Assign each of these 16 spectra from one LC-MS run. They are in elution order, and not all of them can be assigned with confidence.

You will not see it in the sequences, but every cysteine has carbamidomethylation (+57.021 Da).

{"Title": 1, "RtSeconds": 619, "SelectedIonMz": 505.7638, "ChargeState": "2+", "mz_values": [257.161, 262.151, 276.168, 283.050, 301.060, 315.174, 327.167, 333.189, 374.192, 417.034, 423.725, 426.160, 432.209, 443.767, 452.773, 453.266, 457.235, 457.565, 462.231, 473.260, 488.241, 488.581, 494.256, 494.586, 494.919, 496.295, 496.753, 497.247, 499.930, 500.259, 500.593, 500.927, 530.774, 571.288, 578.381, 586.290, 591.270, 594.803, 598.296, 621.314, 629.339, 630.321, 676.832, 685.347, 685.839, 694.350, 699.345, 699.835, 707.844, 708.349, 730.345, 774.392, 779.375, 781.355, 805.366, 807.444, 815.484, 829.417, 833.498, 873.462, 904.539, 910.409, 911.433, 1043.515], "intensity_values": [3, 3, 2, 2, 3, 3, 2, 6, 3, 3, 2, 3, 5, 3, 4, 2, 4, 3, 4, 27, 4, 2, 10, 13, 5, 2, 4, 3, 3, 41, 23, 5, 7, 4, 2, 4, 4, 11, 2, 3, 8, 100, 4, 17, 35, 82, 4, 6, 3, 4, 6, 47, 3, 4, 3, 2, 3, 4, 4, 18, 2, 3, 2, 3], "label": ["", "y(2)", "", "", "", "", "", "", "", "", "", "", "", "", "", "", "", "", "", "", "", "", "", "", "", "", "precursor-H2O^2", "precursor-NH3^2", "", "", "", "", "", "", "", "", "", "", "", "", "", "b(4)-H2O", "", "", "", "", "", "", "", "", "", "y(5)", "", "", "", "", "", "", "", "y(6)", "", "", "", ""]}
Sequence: HVGK[Biotin]TSR - 0.90
Mods: biotinylation on K4
Mass error: +0.3 ppm
Precursor neutral mass: 1009.513 Da

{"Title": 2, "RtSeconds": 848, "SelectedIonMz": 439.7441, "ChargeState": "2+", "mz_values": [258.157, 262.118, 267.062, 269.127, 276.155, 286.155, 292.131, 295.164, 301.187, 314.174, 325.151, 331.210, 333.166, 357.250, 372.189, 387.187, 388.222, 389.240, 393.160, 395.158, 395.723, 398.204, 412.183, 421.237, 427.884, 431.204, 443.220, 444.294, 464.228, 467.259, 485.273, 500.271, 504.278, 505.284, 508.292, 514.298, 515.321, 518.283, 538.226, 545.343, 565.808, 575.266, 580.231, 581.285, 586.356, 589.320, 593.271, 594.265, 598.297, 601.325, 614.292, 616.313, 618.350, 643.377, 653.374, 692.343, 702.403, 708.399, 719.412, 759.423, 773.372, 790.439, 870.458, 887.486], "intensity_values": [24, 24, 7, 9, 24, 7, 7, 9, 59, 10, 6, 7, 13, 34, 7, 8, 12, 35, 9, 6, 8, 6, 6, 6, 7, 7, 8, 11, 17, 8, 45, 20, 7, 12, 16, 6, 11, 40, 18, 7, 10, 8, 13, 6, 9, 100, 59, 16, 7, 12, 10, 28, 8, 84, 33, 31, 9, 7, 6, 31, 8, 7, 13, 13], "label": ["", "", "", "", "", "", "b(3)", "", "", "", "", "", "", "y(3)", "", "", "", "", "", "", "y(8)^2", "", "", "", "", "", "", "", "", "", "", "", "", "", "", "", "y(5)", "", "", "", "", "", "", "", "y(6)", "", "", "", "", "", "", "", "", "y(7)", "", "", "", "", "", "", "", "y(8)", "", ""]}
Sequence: SFGASAPLK at M+1 - 0.55; alternatively SFGASAPIK at M+1 - 0.15
Precursor neutral mass: 877.474 Da (M+1 peak)

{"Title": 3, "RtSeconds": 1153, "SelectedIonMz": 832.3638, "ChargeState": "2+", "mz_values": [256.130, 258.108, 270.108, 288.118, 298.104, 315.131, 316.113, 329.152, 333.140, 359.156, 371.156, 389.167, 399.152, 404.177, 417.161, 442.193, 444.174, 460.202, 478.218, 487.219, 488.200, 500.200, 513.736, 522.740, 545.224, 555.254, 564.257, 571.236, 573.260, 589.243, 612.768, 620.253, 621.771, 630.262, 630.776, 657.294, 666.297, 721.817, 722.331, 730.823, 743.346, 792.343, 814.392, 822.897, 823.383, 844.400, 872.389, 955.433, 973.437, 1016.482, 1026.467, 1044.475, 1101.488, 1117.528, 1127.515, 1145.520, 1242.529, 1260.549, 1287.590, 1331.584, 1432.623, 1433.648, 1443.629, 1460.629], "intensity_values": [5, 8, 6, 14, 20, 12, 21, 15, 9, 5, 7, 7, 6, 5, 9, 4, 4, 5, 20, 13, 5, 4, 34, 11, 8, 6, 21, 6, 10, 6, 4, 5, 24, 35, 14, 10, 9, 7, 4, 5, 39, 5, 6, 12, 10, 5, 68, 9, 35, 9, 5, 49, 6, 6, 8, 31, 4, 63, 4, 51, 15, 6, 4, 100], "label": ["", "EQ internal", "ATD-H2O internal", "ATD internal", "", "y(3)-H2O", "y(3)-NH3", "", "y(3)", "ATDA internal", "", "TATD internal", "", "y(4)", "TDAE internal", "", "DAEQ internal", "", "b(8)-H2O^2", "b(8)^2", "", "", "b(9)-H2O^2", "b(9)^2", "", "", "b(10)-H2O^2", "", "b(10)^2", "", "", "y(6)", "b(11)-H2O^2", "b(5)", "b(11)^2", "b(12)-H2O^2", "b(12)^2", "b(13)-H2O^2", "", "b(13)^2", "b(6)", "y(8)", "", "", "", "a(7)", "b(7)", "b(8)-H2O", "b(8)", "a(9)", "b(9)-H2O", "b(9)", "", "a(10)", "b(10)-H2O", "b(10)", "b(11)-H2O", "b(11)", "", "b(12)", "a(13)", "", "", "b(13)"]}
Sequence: RGDWDIETATDAEQG - 0.99
Mods: none
Mass error: +0.5 ppm
Precursor neutral mass: 1662.713 Da

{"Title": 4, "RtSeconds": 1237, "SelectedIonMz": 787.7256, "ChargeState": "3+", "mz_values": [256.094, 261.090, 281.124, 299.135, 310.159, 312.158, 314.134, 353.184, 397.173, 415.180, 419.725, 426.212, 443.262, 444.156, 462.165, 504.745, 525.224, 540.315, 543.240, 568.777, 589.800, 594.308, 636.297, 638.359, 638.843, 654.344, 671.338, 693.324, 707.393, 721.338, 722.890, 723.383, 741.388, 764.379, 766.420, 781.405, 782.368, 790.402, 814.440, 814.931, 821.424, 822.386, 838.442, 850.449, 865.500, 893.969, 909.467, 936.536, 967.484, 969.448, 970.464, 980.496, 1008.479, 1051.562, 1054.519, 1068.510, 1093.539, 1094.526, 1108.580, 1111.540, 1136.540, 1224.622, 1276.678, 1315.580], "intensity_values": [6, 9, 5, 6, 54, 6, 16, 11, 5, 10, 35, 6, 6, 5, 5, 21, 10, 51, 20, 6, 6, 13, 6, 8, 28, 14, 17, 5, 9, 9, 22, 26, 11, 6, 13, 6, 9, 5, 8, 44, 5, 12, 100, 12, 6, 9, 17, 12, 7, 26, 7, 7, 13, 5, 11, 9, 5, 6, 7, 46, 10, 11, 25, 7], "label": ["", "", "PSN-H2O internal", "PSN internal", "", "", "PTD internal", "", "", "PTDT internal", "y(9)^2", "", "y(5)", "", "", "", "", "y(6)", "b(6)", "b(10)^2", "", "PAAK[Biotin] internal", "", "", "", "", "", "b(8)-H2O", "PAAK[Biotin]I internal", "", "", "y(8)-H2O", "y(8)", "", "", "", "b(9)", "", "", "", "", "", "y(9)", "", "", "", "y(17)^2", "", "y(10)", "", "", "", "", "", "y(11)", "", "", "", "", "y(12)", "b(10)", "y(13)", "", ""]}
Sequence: GAPTDTPAAK[Biotin]IGSEPSNPPAGAK at M+1 - 0.90
Mods: biotinylation on K10
Precursor neutral mass: 2360.155 Da (M+1 peak)

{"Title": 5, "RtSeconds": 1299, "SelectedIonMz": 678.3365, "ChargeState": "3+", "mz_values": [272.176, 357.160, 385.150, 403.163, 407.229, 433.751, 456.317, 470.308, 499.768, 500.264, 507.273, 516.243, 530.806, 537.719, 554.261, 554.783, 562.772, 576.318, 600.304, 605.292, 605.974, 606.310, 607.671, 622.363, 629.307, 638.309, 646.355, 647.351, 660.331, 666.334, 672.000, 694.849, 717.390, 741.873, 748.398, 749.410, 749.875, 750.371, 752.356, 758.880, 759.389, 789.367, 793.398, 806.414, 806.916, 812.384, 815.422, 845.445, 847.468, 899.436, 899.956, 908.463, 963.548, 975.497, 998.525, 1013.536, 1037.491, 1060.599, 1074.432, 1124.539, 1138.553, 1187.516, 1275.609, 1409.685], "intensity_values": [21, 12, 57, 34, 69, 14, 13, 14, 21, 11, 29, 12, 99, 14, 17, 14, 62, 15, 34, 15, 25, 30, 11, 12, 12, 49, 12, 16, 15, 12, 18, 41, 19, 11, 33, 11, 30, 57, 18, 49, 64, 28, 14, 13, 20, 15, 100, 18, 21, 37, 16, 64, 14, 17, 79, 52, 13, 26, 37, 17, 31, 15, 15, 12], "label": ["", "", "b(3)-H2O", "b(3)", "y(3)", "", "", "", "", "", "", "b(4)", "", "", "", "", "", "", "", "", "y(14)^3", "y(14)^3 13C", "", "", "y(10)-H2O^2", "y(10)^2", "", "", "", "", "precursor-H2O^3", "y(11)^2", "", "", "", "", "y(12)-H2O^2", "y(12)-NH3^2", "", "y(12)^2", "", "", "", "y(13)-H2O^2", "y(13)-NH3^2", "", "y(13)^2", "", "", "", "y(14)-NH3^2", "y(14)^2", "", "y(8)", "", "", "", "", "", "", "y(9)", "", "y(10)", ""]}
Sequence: DTWLQLHYTDHSKPYK at M+1 - 0.99
Mods: none
Precursor neutral mass: 2031.988 Da (M+1 peak)

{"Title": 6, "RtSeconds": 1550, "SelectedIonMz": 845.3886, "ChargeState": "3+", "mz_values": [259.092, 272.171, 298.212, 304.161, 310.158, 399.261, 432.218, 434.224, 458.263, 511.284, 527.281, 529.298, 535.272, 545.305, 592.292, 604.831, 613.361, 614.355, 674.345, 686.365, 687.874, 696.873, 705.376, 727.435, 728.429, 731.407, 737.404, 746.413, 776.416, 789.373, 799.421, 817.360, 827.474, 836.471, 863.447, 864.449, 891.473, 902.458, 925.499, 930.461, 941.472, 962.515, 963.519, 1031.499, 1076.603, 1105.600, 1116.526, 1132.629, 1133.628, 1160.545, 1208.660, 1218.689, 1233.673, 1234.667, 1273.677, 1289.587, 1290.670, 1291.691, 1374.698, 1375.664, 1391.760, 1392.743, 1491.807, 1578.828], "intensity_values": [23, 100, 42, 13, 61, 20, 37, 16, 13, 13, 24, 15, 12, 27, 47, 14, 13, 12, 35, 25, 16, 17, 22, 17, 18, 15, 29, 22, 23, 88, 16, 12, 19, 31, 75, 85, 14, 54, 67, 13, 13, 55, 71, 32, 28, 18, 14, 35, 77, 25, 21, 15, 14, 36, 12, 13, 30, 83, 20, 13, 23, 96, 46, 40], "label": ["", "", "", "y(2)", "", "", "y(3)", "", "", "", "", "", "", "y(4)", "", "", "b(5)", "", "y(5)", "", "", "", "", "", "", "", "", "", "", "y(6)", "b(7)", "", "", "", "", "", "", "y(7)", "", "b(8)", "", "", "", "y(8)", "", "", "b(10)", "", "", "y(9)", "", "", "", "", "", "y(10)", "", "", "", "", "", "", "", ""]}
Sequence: IKEELGEMGEEEEELDELQER - 0.99
Mods: none
Mass error: +2.4 ppm
Precursor neutral mass: 2533.144 Da

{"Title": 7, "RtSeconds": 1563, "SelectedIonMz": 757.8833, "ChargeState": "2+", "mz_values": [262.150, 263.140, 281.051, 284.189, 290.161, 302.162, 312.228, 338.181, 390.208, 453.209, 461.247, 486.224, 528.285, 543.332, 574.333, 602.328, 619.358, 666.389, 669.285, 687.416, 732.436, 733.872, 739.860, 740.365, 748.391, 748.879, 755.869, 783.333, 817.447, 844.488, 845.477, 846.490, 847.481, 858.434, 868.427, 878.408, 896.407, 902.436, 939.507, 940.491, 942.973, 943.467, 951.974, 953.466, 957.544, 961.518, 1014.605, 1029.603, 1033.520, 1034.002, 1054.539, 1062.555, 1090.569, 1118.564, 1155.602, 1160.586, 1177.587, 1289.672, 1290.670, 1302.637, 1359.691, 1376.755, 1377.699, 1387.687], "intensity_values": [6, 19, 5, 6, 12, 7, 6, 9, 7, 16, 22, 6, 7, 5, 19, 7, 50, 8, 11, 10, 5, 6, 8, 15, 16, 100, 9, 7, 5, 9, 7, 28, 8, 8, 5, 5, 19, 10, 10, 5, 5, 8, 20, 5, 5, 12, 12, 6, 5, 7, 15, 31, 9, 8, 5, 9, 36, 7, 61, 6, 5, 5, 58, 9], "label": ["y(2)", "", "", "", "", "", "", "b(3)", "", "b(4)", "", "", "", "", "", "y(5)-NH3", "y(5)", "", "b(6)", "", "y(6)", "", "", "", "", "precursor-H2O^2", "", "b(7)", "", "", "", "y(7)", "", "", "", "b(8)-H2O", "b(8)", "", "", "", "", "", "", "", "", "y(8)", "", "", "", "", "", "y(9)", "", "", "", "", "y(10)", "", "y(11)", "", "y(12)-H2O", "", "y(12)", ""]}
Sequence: HSLDTN[Deamidated]NIPFLSR - 0.98
Mods: deamidation on N6
Mass error: -0.3 ppm
Precursor neutral mass: 1513.752 Da

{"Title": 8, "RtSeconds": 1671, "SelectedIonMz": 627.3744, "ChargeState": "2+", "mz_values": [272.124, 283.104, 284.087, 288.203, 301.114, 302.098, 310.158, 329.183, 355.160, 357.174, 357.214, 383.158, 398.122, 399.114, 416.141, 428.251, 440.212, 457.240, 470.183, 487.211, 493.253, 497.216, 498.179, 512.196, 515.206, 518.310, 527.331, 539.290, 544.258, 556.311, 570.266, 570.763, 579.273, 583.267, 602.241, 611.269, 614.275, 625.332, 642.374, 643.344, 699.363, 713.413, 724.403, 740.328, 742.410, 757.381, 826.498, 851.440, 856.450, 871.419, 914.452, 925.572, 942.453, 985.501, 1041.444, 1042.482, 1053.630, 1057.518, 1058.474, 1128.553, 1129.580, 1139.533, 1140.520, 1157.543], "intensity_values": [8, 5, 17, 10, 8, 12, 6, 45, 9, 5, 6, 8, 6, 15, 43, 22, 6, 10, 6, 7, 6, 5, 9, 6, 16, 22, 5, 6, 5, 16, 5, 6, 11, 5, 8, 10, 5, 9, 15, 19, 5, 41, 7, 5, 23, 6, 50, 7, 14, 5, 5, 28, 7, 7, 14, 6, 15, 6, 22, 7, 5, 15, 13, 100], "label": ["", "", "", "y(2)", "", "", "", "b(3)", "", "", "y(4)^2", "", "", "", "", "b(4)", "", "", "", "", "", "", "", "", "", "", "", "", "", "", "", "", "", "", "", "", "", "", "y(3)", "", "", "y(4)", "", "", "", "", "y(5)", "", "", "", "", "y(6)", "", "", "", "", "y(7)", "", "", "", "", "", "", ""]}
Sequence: SIQVIAK[Biotin]LR - 0.90
Mods: biotinylation on K7
Mass error: +1.3 ppm
Precursor neutral mass: 1252.734 Da

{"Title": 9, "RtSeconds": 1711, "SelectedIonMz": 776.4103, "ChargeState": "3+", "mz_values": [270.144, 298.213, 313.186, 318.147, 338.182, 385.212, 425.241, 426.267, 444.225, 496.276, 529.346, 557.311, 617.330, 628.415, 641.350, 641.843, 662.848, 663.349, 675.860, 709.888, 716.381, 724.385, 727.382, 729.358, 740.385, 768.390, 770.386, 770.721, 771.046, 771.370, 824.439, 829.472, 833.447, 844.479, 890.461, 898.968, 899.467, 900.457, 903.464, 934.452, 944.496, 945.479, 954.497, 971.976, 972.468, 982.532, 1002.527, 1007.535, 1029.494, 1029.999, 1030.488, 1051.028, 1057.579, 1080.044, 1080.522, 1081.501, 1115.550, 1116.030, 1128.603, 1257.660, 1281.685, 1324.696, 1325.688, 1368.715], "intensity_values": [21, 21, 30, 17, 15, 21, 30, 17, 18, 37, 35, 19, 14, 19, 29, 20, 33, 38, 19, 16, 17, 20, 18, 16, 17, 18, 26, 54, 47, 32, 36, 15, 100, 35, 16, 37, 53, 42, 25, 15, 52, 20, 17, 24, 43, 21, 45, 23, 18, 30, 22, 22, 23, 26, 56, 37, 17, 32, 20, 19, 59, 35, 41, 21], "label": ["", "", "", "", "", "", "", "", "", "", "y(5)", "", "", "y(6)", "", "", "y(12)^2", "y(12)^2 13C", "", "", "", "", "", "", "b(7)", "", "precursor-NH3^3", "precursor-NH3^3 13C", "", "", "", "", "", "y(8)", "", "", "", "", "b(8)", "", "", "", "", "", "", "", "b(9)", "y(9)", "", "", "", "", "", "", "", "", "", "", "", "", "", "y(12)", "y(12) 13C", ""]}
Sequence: KSQPEGIYVPGYYSEVGIIAR at M+1 - 0.90
Mods: none
Precursor neutral mass: 2326.209 Da (M+1 peak)

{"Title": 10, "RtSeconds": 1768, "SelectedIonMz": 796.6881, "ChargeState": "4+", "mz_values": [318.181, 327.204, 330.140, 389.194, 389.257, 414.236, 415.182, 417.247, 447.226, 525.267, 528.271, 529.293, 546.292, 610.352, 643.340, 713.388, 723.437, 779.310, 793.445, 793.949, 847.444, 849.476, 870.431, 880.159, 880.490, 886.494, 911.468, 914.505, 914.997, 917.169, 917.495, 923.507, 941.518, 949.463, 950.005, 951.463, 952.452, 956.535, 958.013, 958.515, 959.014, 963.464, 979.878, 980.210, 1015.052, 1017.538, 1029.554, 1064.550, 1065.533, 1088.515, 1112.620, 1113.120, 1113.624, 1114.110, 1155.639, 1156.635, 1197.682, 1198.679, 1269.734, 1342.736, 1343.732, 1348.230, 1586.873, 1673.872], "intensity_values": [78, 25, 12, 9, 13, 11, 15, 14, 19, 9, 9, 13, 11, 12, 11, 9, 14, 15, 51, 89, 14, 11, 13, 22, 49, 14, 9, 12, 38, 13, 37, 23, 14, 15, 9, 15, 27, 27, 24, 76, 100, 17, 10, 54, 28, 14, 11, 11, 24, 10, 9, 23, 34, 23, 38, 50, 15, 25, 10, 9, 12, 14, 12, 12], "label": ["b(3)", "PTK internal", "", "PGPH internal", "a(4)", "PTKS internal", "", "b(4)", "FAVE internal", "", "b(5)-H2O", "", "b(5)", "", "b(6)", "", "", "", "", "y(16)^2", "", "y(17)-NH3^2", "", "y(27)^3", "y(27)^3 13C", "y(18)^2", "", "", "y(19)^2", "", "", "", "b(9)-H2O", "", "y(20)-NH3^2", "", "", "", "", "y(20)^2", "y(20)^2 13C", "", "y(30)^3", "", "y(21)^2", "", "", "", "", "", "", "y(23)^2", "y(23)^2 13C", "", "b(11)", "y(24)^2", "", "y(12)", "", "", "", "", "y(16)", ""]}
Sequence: VFAVEPTKSPVISGGQPGPHPIQ[Deamidated]GIGAGFIPK - 0.75
Precursor neutral mass: 3182.723 Da

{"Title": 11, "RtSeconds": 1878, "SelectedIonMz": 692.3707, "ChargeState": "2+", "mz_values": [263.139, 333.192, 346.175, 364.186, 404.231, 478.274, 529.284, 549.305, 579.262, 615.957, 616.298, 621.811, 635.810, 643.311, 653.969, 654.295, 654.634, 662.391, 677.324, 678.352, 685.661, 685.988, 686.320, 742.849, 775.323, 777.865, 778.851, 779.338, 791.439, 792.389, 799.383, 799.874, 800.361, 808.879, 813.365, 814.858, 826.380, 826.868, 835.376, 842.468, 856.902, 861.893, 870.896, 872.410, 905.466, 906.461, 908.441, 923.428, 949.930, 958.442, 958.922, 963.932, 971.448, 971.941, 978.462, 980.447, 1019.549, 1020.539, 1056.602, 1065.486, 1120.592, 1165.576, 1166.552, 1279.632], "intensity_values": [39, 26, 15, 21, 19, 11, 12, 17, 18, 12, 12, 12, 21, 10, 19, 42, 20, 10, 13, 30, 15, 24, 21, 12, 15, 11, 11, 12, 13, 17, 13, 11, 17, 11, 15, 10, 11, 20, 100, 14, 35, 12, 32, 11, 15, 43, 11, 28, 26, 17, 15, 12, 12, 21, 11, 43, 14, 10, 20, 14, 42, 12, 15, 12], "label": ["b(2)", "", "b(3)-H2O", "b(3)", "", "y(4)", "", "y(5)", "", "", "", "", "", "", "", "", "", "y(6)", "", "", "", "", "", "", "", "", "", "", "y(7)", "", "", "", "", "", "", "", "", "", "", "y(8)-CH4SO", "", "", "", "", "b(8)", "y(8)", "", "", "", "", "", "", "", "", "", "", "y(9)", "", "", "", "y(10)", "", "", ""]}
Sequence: YVTLDEIAAM[Oxidation]IK at M+1 - 0.99
Mods: oxidation on M10
Precursor neutral mass: 1382.727 Da (M+1 peak)

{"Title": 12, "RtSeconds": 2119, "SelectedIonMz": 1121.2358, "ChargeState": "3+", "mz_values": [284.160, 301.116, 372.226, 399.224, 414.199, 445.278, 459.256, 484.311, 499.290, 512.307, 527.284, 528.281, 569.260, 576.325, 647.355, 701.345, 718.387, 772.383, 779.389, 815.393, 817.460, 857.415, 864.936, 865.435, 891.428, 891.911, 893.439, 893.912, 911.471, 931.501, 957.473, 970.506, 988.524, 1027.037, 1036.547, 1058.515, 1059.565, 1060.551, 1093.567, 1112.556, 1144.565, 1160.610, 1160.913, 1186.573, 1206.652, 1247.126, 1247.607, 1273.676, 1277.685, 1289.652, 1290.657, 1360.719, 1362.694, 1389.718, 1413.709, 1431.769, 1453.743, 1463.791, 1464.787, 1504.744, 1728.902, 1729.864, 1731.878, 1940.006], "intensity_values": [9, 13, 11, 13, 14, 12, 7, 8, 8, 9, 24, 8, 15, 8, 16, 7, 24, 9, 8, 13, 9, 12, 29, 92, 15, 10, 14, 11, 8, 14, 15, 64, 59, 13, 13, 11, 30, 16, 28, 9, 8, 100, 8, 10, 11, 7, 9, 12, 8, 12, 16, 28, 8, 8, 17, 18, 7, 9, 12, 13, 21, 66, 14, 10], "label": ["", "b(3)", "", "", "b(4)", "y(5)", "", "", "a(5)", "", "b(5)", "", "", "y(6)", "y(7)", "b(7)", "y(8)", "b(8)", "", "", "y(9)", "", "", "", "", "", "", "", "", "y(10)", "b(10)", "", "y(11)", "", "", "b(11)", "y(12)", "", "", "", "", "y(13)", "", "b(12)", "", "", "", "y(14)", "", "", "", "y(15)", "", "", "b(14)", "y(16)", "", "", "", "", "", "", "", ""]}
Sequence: N[Deamidated]GQLISSAGQTQNIDTTSLASLTAGNVAAMGGLAK - 0.95
Mods: deamidation on N1
Mass error: +0.7 ppm
Precursor neutral mass: 3360.686 Da

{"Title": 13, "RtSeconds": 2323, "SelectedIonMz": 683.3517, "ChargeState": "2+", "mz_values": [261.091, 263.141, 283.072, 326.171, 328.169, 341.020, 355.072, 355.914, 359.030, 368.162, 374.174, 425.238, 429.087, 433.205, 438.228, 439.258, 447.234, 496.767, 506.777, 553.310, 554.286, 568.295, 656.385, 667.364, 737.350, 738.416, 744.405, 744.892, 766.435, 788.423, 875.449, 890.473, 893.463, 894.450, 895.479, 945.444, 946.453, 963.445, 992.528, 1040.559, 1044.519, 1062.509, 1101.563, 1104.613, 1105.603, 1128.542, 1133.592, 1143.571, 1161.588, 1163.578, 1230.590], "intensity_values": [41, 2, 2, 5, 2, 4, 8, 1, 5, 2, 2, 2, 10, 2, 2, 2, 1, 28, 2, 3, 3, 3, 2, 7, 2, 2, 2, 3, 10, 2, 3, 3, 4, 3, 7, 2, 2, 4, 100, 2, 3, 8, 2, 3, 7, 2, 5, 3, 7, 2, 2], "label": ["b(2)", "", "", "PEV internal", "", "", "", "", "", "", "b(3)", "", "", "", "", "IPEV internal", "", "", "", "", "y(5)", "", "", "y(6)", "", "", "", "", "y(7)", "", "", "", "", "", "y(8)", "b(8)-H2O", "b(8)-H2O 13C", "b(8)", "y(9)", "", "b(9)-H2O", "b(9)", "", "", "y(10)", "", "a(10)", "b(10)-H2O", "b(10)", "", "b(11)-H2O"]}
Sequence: EMIPEVLEVVSV and a sodium ion in place of a proton (+21.982 Da), position not fixed by the fragments - 0.90
Precursor neutral mass: 1364.689 Da

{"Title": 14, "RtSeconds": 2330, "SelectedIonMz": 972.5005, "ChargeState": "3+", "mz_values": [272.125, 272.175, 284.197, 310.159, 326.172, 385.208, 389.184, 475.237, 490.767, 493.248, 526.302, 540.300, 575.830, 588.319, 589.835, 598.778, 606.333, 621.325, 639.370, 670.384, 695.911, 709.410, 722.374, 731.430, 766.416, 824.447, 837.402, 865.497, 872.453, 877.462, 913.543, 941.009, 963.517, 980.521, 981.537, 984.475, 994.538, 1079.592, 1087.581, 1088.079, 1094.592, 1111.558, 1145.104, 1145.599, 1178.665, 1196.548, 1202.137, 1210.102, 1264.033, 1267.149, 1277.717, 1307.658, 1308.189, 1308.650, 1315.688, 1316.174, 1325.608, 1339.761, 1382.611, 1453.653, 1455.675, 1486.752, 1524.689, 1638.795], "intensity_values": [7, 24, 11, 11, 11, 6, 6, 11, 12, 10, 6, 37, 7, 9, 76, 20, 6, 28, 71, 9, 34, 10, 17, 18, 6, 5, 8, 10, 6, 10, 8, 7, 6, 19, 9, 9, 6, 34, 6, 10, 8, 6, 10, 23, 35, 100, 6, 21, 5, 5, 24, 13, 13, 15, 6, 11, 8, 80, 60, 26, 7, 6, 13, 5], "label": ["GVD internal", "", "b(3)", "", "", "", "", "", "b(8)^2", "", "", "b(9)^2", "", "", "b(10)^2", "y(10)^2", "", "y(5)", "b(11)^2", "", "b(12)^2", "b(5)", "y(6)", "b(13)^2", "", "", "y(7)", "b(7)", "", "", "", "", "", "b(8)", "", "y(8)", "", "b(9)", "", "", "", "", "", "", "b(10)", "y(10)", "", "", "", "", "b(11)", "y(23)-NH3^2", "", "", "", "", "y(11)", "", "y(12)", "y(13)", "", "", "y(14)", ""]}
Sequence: ALVAK[Biotin]GVDVVVLAAGEPDFDTPDYVK at M+1 - 0.90
Mods: biotinylation on K5
Precursor neutral mass: 2914.480 Da (M+1 peak)

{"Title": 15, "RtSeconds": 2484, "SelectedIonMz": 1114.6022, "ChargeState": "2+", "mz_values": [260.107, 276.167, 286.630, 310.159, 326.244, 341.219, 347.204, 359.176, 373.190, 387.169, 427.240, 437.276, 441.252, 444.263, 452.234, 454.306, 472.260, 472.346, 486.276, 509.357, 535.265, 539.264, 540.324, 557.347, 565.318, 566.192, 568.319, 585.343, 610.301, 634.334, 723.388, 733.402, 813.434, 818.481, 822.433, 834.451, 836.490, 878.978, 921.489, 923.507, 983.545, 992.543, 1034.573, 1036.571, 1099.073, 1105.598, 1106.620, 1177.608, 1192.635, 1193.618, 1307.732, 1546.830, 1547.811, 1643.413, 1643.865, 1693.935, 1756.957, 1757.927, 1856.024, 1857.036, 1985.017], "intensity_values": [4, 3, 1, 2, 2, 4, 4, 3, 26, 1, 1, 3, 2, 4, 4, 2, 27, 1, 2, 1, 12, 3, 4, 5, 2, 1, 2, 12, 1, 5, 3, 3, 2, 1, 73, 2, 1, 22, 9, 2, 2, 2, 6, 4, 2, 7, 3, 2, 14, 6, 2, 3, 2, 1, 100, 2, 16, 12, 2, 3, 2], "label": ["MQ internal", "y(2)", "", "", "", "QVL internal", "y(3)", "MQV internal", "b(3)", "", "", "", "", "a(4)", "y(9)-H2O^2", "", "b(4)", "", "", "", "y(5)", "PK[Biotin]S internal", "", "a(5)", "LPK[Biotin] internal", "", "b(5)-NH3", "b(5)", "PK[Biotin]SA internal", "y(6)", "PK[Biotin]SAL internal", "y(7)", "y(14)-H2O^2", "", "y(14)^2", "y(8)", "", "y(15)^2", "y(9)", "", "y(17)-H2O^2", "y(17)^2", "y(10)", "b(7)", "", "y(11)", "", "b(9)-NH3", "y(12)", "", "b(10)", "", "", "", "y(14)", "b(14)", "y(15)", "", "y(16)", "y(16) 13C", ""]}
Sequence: LMQVLPK[Biotin]SALSTVVGMATR - 0.90
Mods: biotinylation on K7
Mass error: +0.3 ppm
Precursor neutral mass: 2227.190 Da

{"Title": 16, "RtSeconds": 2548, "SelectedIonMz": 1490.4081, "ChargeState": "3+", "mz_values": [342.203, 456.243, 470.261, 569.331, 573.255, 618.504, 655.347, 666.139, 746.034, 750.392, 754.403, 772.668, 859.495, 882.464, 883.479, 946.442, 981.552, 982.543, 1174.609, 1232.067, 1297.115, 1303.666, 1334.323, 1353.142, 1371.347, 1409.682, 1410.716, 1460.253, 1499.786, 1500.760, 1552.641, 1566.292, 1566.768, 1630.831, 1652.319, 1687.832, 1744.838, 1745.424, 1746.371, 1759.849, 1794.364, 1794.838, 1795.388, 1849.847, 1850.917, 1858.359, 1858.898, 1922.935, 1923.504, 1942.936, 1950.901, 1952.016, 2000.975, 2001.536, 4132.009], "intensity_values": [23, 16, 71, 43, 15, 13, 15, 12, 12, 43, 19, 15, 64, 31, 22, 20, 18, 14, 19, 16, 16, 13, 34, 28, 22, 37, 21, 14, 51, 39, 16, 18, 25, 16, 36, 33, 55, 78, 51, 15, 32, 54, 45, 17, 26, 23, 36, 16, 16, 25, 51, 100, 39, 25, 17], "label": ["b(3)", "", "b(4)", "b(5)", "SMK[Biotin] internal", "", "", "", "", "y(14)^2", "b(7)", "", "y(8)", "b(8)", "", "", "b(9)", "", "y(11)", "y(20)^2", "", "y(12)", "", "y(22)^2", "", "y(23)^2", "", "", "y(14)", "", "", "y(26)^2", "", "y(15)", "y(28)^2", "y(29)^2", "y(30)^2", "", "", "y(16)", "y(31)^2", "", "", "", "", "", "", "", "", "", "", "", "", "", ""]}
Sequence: IEVQVGQQVNAGDTLVILESMK[Biotin]MEMPVEAEDGGTVKEIR - 0.30
Precursor neutral mass: 4468.202 Da

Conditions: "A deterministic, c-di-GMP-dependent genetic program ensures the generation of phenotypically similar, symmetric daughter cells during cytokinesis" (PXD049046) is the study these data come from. The sample comes from Myxococcus xanthus. The study asks how the diguanylate cyclase DmxA is recruited to the cell division site in Myxococcus xanthus and how its cytokinesis-timed c-di-GMP burst yields phenotypically similar daughter cells. Proximity labelling with miniTurbo-tagged baits (DmxA, FtsK) versus an sfGFP-miniTurbo control was used in cephalexin-treated cells to find divisome partners. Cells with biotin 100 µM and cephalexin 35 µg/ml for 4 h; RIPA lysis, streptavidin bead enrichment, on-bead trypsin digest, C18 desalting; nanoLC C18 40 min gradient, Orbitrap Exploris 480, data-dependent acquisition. Experimental condition: material: cells; treatment: biotin 100 µM and cephalexin 35 µg/ml; time: 4 h; medium: 1% CTT liquid medium; extract: streptavidin enrichment of biotinylated proteins, on-bead tryptic digest. Proteolysis: trypsin. Note that the data were acquired on Orbitrap Exploris 480 with HCD fragmentation.